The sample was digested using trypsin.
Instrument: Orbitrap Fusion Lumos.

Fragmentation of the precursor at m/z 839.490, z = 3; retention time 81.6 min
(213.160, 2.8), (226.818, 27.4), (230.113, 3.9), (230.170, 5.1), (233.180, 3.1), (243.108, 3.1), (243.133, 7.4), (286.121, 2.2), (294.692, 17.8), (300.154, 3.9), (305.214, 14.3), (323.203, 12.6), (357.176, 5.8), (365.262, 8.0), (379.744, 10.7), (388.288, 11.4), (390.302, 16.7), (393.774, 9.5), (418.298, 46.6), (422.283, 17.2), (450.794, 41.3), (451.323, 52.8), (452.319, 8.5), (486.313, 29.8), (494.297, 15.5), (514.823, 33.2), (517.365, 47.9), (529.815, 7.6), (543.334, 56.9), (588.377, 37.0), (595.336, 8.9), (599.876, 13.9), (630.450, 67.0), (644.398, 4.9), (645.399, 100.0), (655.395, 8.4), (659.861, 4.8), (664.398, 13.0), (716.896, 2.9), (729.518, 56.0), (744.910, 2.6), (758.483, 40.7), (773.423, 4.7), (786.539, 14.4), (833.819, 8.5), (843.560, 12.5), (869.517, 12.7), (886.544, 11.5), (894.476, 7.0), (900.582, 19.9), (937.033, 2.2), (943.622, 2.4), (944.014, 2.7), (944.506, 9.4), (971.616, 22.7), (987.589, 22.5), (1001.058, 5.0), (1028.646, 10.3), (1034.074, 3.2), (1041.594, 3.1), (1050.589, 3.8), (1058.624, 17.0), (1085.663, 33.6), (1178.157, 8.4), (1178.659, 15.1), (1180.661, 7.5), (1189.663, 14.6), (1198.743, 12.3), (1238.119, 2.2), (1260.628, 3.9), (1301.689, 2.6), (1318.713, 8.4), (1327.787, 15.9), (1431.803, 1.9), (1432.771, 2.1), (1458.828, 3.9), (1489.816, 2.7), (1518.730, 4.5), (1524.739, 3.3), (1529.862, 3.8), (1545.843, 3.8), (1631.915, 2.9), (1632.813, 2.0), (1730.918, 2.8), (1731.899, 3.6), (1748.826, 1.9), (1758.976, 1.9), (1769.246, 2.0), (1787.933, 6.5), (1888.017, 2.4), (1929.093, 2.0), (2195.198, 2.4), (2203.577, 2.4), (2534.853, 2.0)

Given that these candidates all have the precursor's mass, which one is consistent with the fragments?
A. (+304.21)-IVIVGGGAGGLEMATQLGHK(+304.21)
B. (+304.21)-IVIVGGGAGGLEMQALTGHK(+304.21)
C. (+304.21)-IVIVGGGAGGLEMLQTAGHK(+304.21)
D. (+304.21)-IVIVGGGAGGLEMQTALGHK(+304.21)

A = (+304.21)-IVIVGGGAGGLEMATQLGHK(+304.21). Matches among the b and y ions: 40 for A, 33 for B, 33 for C and 36 for D.

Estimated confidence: 0.99
Peak labels: 213.16 is internal VI; 230.11 is internal TQ; 243.11 is internal GGGA; 243.13 is internal LE; 294.69 is y2 2+; 300.15 is internal GLE; 305.21 is whole tag; 323.20 is y3 2+; 357.18 is internal GGLE; 379.74 is y4 2+; 390.30 is a1; 418.30 is b1; 451.32 is y1; 494.30 is y6 2+; 517.37 is b2; 529.82 is y7 2+; 588.38 is y2; 595.34 is y8 2+; 630.45 is b3; 645.40 is y3; 659.86 is y9 2+; 729.52 is b4; 744.91 is y11 2+; 758.48 is y4; 773.42 is y12 2+; 786.54 is b5; 833.82 is precursor-NH3 3+; 843.56 is b6; 869.52 is y5-NH3; 886.54 is y5; 894.48 is y16 2+; 900.58 is b7; 943.62 is a8; 944.01 is y17 2+; 971.62 is b8; 987.59 is y6; 1028.65 is b9; 1041.59 is y7-NH3; 1058.62 is y7; 1085.66 is b10; 1189.66 is y8; 1198.74 is b11; 1301.69 is y9-NH3; 1318.71 is y9; 1327.79 is b12; 1431.80 is y10; 1458.83 is b13; 1529.86 is b14; 1545.84 is y12; 1730.92 is y15; 1758.98 is b16; 1787.93 is y16; 1929.09 is b18